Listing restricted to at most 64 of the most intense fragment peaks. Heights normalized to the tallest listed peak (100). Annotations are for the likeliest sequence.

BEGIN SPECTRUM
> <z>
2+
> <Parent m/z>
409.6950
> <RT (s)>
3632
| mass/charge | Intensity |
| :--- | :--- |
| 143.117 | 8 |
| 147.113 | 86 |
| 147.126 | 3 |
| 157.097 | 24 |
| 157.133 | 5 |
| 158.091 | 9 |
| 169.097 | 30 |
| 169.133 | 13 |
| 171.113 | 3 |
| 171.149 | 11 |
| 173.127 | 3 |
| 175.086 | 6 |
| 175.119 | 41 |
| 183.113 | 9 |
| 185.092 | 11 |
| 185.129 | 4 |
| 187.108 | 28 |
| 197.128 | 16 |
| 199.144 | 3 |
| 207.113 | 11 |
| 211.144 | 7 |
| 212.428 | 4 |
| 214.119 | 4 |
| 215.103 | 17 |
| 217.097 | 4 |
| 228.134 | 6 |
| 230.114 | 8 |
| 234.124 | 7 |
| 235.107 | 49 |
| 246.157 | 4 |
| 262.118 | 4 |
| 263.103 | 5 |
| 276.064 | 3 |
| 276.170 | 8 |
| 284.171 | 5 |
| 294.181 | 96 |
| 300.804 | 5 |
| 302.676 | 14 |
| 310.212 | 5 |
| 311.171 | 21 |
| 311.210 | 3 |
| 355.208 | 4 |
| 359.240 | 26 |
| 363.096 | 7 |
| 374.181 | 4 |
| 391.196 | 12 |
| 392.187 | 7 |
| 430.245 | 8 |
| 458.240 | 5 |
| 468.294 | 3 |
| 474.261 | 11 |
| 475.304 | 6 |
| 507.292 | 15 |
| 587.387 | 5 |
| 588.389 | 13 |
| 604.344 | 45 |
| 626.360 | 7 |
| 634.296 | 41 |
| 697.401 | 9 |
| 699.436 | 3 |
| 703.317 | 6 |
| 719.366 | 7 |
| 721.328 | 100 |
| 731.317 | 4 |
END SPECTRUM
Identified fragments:
mz,ion
721.328,y6
175.119,y1
634.296,y5
359.240,y3
157.097,a2
185.092,b2
158.091,y1-NH3
363.096,internal SC[Carbamidomethyl]D
703.317,y6-H2O
246.157,y2
Possible peptides:
1) PSC[Carbamidomethyl]DLAR: 0.99
PTMs: carbamidomethylation on C3; Elemental formula: C32H55N11O12S; Monoisotopic mass: 817.3752 Da; Precursor error: +0.3 ppm; Matched intensity: 28%; Source protein: Dehydrogenase/reductase SDR family member 1 (Dhrs1, F7F1T8); Protein's organism: Rattus norvegicus; Specificity: one end was not made by the enzyme; Order taken from the database: C3-D4

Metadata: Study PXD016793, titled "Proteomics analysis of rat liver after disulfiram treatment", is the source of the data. The sample comes from Rattus norvegicus. The sample: strain: Sprague-Dawley; material: liver; treatment: none (standard diet alone); dose: 0 mg/kg body weight; medium: standard diet; time: 12 weeks. Protein cleavage by trypsin. Spectra were acquired by HCD fragmentation; the instrument was Q Exactive.